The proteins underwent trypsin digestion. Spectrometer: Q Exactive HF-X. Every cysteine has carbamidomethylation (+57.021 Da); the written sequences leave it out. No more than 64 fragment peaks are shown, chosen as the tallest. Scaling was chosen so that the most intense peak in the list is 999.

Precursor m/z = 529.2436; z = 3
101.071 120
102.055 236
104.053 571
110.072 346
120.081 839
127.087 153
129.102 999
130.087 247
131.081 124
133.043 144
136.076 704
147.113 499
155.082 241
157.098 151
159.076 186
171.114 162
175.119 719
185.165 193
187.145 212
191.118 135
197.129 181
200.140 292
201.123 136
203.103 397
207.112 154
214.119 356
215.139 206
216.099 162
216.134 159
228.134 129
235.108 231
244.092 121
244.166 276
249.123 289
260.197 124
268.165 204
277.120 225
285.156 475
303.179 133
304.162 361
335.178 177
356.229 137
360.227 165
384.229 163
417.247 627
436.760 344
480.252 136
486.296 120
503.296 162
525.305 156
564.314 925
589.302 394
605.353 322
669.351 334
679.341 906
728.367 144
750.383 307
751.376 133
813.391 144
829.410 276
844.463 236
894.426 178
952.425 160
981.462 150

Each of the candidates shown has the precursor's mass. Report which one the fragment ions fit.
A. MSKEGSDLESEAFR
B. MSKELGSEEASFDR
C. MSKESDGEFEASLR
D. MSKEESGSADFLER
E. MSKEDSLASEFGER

Option D: MSKEESGSADFLER.

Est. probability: 0.99
Fragment matches: y4 564.314; y5 679.341; F immonium 120.081; y1 175.119; y3 417.247; M immonium 104.053; y2 304.162; y6 750.383; E immonium 102.055; y8 894.426; GSA internal 216.099; y9 981.462